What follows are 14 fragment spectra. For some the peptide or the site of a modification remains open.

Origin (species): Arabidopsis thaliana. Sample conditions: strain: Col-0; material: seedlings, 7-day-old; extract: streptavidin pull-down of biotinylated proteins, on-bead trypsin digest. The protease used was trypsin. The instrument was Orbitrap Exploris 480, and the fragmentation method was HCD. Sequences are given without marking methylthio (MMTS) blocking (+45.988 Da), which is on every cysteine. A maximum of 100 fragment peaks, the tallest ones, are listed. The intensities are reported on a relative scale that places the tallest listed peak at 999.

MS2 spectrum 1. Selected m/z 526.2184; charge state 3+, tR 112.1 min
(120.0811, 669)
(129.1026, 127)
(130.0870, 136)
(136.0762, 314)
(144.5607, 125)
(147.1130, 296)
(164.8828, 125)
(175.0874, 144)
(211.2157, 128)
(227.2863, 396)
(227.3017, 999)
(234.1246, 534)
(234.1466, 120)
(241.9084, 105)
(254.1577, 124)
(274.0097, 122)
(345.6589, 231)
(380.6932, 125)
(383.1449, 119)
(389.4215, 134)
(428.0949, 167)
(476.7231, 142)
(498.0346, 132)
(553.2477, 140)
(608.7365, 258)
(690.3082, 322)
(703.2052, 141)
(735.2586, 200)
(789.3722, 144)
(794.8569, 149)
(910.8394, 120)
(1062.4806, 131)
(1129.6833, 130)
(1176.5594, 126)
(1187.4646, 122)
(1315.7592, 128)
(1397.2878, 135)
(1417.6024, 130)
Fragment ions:
ion	m/z
F immonium	120.0811
a2+	234.1246
y6+	690.3082
Y immonium	136.0762
y1+	147.1130
y10++	608.7365
y6++	345.6589
internal CDY	428.0949
y7+	789.3722
y8++	476.7231
y5+	553.2477
y1-NH3+	130.0870
y1-H2O+	129.1026
y2+	234.1466
y3+	383.1449
Call: NFVCDYVHAVCSK
Estimated confidence: 99%
Close rivals: none
Formula: C67H101N17O19S4; Theoretical neutral mass: 1575.6342 Da

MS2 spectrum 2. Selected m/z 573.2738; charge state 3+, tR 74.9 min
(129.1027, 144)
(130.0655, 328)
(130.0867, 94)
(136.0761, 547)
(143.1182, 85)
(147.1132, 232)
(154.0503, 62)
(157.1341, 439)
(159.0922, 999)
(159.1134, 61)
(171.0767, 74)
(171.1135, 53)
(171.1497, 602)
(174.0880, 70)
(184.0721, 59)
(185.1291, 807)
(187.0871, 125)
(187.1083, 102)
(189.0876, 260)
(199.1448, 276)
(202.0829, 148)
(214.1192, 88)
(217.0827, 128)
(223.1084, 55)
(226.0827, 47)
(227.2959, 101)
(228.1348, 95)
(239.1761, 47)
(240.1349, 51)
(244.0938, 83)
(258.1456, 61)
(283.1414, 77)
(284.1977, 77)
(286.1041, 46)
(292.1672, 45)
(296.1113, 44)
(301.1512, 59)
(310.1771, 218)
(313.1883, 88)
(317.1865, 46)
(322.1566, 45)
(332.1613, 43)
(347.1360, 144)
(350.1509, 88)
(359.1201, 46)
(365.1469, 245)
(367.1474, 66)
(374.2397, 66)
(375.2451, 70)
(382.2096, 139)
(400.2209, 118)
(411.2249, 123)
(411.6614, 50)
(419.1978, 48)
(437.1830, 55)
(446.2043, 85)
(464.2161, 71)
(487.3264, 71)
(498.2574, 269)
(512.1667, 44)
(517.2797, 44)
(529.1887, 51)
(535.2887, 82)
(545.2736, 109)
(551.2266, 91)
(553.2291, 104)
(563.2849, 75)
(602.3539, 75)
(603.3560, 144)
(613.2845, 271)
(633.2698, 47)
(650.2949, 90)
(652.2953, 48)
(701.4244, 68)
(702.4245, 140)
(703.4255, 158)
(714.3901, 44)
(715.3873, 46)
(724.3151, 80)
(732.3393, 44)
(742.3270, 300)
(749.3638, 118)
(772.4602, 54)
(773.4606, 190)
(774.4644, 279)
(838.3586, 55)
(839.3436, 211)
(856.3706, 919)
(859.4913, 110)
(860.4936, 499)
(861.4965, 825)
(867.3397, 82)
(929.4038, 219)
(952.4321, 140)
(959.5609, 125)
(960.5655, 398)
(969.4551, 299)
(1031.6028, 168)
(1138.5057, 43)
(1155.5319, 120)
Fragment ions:
ion	m/z
W immonium	159.0922
y7+	856.3706
a2+	171.1497
Y immonium	136.0761
y6+	742.3270
y8+	969.4551
b2+	199.1448
y5+	613.2845
y4+	498.2574
internal ST	189.0876
internal NSY	365.1469
y1+	147.1132
y2+	310.1771
y7-NH3+	839.3436
internal NS	202.0829
y1-H2O+	129.1027
internal NSY-H2O	347.1360
y8-NH3+	952.4321
b4-H2O+	382.2096
y3+	411.2249
y9+	1155.5319
b4+	400.2209
b6+	749.3638
b5-H2O+	545.2736
internal LN	228.1348
y1-NH3+	130.0867
internal NSYW	551.2266
internal YW	350.1509
b3+	313.1883
internal VN	214.1192
internal NE	244.0938
a5+	535.2887
y6-H2O+	724.3151
internal VNS-H2O	283.1414
b5+	563.2849
internal ST-H2O	171.0767
internal VNSY	464.2161
internal NS-CO	174.0880
internal NS-H2O	184.0721
internal VNS	301.1512
y7-H2O+	838.3586
internal SYW	437.1830
internal NE-H2O	226.0827
internal NED	359.1201
y2-H2O+	292.1672
internal YW-CO	322.1566
b6-NH3+	732.3393
y9-NH3+	1138.5057
Call: VVNSYWLNEDSTYK
Estimated confidence: 99%
Close rivals: none
Formula: C78H112N18O26; Theoretical neutral mass: 1716.7995 Da

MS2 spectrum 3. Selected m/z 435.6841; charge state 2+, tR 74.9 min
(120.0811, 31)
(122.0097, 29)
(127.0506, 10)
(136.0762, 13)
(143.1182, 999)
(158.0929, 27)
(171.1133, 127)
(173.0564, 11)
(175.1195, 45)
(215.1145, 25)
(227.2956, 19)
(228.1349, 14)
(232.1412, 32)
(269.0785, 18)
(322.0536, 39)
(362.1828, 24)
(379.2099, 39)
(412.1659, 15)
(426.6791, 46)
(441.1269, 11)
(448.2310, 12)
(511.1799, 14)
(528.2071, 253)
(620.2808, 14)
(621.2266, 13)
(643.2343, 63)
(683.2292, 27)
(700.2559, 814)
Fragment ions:
ion	m/z
a2+	143.1182
y6+	700.2559
y4+	528.2071
b2+	171.1133
y5+	643.2343
precursor-H2O++	426.6791
y1+	175.1195
internal GDC	322.0536
y3+	379.2099
y2+	232.1412
F immonium	120.0811
y1-NH3+	158.0929
y6-NH3+	683.2292
y2-NH3+	215.1145
y3-NH3+	362.1828
y4-NH3+	511.1799
b3+	228.1349
internal GD	173.0564
Call: GIGDCFGR
Estimated confidence: 99%
Close rivals: none
Formula: C35H55N11O11S2; Theoretical neutral mass: 869.3524 Da

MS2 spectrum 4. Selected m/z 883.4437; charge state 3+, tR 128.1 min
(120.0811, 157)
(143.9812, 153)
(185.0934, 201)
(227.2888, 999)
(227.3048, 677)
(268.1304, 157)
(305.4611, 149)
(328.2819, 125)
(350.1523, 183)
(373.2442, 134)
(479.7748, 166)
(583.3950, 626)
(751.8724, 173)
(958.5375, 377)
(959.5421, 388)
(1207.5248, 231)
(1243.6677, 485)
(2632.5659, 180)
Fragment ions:
ion	m/z
y5+	583.3950
y11+	1243.6677
y8+ M+1	959.5421
y8+	958.5375
b9+	1207.5248
internal PS	185.0934
b2+	350.1523
y8++	479.7748
F immonium	120.0811
Call: WYNPPWFSEVVPSTPYDPLVVR
Estimated confidence: 60%
Close rivals: none

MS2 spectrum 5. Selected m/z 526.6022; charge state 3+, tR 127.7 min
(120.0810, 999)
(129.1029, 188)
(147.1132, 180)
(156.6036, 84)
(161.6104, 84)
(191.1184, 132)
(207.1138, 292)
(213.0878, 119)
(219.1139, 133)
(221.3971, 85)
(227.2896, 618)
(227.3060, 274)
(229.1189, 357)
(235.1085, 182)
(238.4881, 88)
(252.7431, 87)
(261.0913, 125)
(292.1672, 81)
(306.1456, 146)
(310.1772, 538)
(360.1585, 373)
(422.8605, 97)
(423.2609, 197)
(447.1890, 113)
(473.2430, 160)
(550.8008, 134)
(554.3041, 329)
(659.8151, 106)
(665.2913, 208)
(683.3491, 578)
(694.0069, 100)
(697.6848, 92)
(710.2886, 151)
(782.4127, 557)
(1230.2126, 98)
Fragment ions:
ion	m/z
F immonium	120.0810
y5+	683.3491
y6+	782.4127
y2+	310.1772
internal VEM	360.1585
internal VE	229.1189
y4+	554.3041
internal SF-CO	207.1138
b6-H2O+	665.2913
y3+	423.2609
y1-H2O+	129.1029
internal SF	235.1085
y1+	147.1132
internal IVEM	473.2430
b3+	306.1456
b2+	219.1139
a2+	191.1184
internal EM	261.0913
y2-H2O+	292.1672
Call: FASFETIVEMIYK
Estimated confidence: 99%
Close rivals: none
Formula: C75H112N14O21S; Theoretical neutral mass: 1576.7847 Da; Protein match: Mitochondrial phosphate carrier protein 3, mitochondrial (MPT3, Q9FMU6)

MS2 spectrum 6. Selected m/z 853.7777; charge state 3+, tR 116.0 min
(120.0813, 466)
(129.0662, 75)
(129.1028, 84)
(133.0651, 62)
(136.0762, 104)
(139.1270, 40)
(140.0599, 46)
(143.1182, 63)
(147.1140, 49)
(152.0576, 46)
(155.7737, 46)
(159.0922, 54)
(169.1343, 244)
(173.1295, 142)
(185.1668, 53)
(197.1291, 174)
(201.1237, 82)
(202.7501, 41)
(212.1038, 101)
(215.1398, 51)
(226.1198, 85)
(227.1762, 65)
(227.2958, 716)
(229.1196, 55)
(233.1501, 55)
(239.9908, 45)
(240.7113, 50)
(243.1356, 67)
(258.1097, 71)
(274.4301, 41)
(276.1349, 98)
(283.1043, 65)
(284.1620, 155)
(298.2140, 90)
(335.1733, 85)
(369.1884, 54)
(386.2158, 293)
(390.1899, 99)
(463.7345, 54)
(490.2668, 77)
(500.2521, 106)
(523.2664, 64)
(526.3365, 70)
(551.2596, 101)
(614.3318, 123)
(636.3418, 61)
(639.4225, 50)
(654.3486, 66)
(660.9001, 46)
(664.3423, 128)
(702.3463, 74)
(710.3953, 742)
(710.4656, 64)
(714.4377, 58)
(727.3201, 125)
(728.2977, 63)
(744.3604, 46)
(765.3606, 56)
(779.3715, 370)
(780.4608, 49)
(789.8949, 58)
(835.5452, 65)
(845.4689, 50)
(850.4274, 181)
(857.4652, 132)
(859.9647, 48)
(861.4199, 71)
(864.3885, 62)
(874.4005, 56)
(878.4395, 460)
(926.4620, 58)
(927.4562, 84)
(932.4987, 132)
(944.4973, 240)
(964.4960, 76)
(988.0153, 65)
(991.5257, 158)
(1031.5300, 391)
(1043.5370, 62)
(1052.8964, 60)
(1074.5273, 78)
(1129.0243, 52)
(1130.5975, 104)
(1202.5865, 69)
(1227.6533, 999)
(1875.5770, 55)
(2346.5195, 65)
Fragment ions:
ion	m/z
y12+	1227.6533
y7+	710.3953
F immonium	120.0813
y10+	1031.5300
y4+	386.2158
y9+	944.4973
internal PVS	284.1620
a2+	173.1295
y8+	857.4652
y12++	614.3318
y11+	1130.5975
internal PGG	212.1038
internal FAG	276.1349
b2+	201.1237
b6-H2O+	654.3486
b9-H2O+	926.4620
y4-NH3+	369.1884
Call: SLQETLNSAFAGIPVSSFPQVPGGR
Estimated confidence: 90%
Close rivals: none
Formula: C114H179N31O36; Theoretical neutral mass: 2558.3129 Da

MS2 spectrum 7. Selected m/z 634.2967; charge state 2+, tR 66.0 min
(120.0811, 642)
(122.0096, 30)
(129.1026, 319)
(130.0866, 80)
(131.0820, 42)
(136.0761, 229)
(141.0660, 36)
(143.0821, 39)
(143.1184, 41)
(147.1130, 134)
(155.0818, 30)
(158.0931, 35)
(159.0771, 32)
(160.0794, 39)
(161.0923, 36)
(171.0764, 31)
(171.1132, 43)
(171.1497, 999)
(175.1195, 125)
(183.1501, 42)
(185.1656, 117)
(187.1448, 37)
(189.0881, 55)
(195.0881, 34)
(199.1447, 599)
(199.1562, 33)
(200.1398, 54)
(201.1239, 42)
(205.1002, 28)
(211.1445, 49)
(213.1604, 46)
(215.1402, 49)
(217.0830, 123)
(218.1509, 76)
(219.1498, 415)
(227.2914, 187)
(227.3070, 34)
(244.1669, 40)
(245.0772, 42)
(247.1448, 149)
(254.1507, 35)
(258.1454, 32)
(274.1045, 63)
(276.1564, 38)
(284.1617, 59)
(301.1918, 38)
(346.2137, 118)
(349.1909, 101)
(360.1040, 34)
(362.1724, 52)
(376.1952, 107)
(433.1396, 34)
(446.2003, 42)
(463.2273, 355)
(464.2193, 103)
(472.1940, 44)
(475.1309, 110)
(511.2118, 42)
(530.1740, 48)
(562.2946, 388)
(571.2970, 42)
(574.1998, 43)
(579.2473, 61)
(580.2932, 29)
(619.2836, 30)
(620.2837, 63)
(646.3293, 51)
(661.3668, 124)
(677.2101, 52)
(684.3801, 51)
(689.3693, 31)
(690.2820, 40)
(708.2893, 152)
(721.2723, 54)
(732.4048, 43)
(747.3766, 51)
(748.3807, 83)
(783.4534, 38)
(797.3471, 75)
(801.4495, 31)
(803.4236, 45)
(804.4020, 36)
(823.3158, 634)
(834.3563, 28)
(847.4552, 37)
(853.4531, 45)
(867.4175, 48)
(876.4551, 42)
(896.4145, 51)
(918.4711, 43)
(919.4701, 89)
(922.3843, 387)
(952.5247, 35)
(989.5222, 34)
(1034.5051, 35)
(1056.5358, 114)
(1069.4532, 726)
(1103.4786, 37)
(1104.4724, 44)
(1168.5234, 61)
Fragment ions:
ion	m/z
a2+	171.1497
y9+	1069.4532
F immonium	120.0811
y7+	823.3158
b2+	199.1447
internal VF-CO	219.1498
y8+	922.3843
y1-H2O+	129.1026
y6+	708.2893
internal VF	247.1448
y1+	147.1130
internal DE-CO	217.0830
b3+	346.2137
internal DEDD	475.1309
y4+	464.2193
y3+	349.1909
y1-NH3+	130.0866
y2+	218.1509
y5+	579.2473
y10+	1168.5234
y2-H2O+	200.1398
internal FVD	362.1724
b10-H2O+ M+1	1104.4724
y2-NH3+	201.1239
internal DE	245.0772
y6-H2O+	690.2820
b10-H2O+	1103.4786
internal DED	360.1040
internal DDMA	433.1396
Call: VVFVDEDDMAK
Estimated confidence: 99%
Close rivals: none
Formula: C55H86N12O20S; Theoretical neutral mass: 1266.5802 Da

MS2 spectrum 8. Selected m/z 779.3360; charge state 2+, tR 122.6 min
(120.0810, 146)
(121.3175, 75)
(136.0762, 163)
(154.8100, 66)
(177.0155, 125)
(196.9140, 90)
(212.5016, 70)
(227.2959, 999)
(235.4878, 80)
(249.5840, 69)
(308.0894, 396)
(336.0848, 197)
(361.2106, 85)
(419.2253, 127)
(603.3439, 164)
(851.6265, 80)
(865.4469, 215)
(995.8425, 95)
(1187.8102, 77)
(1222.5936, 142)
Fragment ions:
ion	m/z
a2+	308.0894
y8+	865.4469
b2+	336.0848
y6+	603.3439
F immonium	120.0810
y11+	1222.5936
y4+	419.2253
Call: CWEDIFDAISNAK
Estimated confidence: 90%
Close rivals: none
Formula: C68H100N16O22S2; Theoretical neutral mass: 1556.6640 Da

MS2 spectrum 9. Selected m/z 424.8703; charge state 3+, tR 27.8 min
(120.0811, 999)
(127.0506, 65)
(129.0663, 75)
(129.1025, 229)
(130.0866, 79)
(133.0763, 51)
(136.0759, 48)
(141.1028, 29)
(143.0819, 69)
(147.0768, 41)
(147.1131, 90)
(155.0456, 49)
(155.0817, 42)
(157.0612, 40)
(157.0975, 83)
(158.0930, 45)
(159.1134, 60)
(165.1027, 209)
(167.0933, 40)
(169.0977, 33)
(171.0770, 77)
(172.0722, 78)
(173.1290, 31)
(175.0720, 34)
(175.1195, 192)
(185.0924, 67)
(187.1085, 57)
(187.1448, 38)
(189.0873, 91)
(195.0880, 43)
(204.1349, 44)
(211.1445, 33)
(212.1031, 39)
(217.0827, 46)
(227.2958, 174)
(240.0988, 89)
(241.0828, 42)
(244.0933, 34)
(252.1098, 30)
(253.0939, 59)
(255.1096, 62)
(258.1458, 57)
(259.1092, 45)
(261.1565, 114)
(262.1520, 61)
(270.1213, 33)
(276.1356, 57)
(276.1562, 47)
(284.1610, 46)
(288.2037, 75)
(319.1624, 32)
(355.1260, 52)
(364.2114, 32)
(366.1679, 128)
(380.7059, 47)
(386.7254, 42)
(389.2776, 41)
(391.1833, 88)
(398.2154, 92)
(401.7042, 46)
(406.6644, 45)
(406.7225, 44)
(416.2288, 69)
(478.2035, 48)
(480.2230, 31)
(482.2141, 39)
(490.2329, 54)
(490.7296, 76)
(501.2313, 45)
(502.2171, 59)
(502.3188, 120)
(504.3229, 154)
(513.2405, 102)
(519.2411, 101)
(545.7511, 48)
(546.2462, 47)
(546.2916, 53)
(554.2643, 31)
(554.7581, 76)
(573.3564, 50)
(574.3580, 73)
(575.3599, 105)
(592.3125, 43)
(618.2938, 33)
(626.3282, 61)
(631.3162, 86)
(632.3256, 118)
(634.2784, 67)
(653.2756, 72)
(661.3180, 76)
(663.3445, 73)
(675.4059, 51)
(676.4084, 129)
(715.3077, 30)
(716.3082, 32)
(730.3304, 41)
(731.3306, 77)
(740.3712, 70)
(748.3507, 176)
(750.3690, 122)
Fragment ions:
ion	m/z
F immonium	120.0811
y1-H2O+	129.1025
y2+	261.1565
y4+	513.2405
y3+	398.2154
y1+	147.1131
y1-NH3+	130.0866
y9-NH3++	554.7581
y8-NH3++	490.7296
y6+	740.3712
y5+	626.3282
b2+	276.1356
y8-H2O++	490.2329
b2-NH3+	259.1092
y9-H2O++	554.2643
internal NLDH	480.2230
Call: FQQENLDHNK
Estimated confidence: 99%
Close rivals: none
Formula: C54H81N17O19; Theoretical neutral mass: 1271.5895 Da

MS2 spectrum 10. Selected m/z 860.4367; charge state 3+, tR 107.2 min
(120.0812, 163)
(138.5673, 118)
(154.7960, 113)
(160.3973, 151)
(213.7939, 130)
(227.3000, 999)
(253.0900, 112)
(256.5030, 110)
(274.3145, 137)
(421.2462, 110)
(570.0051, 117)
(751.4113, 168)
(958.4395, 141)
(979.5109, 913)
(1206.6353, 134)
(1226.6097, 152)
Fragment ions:
ion	m/z
y9+	979.5109
y7+	751.4113
F immonium	120.0812
b10+	1226.6097
y11+	1206.6353
Call: SWTRPPIQMEFQVPMFTASGLR
Estimated confidence: 60%
Close rivals: none

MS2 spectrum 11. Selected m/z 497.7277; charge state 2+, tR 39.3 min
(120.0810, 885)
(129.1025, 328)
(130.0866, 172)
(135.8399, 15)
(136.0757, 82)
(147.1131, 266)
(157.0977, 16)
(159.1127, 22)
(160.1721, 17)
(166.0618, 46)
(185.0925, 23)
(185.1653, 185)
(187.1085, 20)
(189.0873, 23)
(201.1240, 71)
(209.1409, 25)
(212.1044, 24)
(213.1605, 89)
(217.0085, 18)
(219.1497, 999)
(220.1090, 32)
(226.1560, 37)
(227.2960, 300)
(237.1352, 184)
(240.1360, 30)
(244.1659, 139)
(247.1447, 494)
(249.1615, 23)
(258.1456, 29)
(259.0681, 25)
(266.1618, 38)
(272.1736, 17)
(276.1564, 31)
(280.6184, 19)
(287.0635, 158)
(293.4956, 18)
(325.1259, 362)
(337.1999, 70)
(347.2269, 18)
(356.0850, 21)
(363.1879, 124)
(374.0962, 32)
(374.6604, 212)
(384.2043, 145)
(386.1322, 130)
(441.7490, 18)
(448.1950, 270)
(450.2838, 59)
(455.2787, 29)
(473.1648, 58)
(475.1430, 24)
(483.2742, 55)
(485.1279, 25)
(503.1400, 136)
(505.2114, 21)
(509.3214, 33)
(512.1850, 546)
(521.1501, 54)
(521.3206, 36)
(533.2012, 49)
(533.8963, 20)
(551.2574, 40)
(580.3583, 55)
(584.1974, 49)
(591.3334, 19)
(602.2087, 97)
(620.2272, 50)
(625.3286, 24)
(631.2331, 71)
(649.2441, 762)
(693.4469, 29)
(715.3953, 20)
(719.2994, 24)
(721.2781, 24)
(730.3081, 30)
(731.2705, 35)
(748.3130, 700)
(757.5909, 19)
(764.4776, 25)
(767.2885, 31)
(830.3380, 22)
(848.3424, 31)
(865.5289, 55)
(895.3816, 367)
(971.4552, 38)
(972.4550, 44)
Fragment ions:
ion	m/z
a2+	219.1497
F immonium	120.0810
y5+	649.2441
y6+	748.3130
y4+	512.1850
b2+	247.1447
y7+	895.3816
y5++	325.1259
y1-H2O+	129.1025
y7++	448.1950
y1+	147.1131
y6++	374.6604
internal VH	237.1352
y1-NH3+	130.0866
internal HC	287.0635
internal FVH	384.2043
internal HCSE	503.1400
internal VHC	386.1322
y3+	363.1879
y5-H2O+	631.2331
internal VHCS	473.1648
b4+	483.2742
internal FVHC	533.2012
internal HCS	374.0962
y2+	276.1564
b7+	848.3424
y6-H2O+	730.3081
a4+	455.2787
y2-H2O+	258.1456
internal HC-CO	259.0681
internal VH-CO	209.1409
b6+	719.2994
b7-H2O+	830.3380
internal HCS-H2O	356.0850
Call: VFVHCSEK
Estimated confidence: 99%
Close rivals: none
Formula: C43H67N11O12S2; Theoretical neutral mass: 993.4412 Da

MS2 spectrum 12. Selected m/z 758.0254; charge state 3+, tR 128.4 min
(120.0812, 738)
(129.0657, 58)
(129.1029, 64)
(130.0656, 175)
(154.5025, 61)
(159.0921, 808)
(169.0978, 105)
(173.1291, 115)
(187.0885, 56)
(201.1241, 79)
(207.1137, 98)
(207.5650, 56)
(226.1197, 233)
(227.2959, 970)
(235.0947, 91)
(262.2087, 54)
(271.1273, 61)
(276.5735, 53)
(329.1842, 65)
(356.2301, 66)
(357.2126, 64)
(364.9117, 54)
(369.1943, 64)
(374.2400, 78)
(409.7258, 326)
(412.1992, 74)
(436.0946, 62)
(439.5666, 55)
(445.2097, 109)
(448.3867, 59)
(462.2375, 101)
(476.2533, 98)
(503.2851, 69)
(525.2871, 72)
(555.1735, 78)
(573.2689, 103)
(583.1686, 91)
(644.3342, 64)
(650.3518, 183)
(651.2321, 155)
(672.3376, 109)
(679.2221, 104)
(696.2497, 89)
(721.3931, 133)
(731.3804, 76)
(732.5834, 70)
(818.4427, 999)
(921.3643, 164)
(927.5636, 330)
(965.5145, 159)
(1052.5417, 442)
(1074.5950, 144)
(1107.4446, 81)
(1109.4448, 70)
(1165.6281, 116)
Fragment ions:
ion	m/z
y7+	818.4427
W immonium	159.0921
F immonium	120.0812
y9+	1052.5417
y7++	409.7258
internal PQ	226.1197
y5+	650.3518
b8+	921.3643
y8+	965.5145
y6+	721.3931
y10+	1165.6281
internal IS-CO	173.1291
internal PAFE	445.2097
internal PAFEQV	672.3376
internal PA	169.0978
b6-NH3+	679.2221
internal PAFEQ	573.2689
a2+	235.0947
b6+	696.2497
b9+	1107.4446
internal IS	201.1241
y3+	374.2400
y12-H2O++	731.3804
internal PQW	412.1992
internal PQWI	525.2871
y4+	503.2851
y3-H2O+	356.2301
y1-H2O+	129.1029
y3-NH3+	357.2126
internal CGDN	436.0946
Call: ICGDNFPQWISFPAFEQVK
Estimated confidence: 99%
Close rivals: none
Formula: C106H150N24O28S2; Theoretical neutral mass: 2271.0493 Da

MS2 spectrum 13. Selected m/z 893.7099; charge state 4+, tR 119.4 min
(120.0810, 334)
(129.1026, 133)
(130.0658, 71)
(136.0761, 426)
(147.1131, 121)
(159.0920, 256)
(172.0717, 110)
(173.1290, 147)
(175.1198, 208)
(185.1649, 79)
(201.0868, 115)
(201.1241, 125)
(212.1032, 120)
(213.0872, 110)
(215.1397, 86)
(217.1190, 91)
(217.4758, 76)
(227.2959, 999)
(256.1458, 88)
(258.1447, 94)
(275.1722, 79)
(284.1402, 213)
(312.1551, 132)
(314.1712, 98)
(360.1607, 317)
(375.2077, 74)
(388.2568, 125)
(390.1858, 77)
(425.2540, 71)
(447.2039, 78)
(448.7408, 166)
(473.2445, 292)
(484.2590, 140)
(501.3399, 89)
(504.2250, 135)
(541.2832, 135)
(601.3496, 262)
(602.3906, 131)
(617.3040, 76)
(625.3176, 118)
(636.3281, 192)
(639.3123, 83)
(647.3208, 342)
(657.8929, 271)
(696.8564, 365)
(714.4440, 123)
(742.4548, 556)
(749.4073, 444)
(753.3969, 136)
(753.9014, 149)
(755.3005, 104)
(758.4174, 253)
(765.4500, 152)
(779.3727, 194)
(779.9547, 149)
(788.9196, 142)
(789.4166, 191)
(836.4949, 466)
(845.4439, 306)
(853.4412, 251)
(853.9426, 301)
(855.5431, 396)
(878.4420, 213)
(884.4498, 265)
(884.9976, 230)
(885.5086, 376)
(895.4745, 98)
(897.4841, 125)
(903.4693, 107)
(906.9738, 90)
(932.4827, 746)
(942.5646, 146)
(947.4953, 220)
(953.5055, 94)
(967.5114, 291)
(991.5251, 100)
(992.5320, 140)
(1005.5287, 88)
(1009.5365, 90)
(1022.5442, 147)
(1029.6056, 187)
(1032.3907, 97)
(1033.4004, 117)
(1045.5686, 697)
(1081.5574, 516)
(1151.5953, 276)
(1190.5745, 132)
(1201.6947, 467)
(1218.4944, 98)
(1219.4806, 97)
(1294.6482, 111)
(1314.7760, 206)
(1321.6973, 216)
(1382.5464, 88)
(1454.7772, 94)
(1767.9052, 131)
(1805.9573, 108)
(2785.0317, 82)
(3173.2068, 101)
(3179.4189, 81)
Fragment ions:
ion	m/z
b10+	1081.5574
b7+	749.4073
Y immonium	136.0761
b13++	696.8564
b12++	647.3208
F immonium	120.0810
b16++ M+1	853.9426
b9+	967.5114
y9+	1151.5953
y14++	884.4498
W immonium	159.0920
b16++	853.4412
y11+	1321.6973
b6+	636.3281
b15++ M+1	789.4166
b8++	448.7408
y6+	765.4500
b14++ M+1	753.9014
y8+	1022.5442
b15++	788.9196
b9++	484.2590
b14++	753.3969
b10++	541.2832
internal PWYG	504.2250
y1-H2O+	129.1026
internal PDV	312.1551
y5+	602.3906
y14+	1767.9052
y3+	388.2568
y1+	147.1131
internal PDVIAE	625.3176
y22-NH3++	1294.6482
internal AEI	314.1712
y2-NH3+	258.1447
y4+	501.3399
y8-NH3+	1005.5287
y2+	275.1722
internal PWY	447.2039
b7++	375.2077
Call: RHAAAEIFANPDVIAEVPWYGIEQEYTLLQK
Estimated confidence: 99%
Close rivals: none
Formula: C165H247N41O48; Theoretical neutral mass: 3570.8147 Da

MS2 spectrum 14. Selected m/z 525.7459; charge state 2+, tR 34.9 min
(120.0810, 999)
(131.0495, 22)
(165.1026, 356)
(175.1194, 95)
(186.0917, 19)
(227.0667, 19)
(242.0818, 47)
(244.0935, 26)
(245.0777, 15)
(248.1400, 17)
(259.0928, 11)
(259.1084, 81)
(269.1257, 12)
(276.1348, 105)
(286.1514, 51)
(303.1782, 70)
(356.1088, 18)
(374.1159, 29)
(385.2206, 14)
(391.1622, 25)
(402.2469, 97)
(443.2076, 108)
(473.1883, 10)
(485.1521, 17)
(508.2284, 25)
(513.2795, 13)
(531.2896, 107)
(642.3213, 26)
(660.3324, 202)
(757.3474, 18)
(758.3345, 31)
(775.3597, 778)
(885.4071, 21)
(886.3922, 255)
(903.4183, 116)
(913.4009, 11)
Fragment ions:
ion	m/z
F immonium	120.0810
y6+	775.3597
y7-NH3+	886.3922
y5+	660.3324
y7+	903.4183
y7-H2O++	443.2076
b2+	276.1348
y1+	175.1194
b2-NH3+	259.1084
y2+	303.1782
y2-NH3+	286.1514
y6-NH3+	758.3345
internal QD	244.0935
y5-H2O+	642.3213
b3+	391.1622
y7-H2O+	885.4071
internal ED-H2O	227.0667
y6-H2O+	757.3474
a2+	248.1400
internal ED	245.0777
internal DLED	473.1883
Call: FQDLEDQR
Estimated confidence: 85%
Close rivals: FQDELDQR, 15%
The peaks leave doubt about the order of one residue pair.
Formula: C44H67N13O17; Theoretical neutral mass: 1049.4778 Da; Protein match: Retroelement pol polyprotein-like (Q9LS18)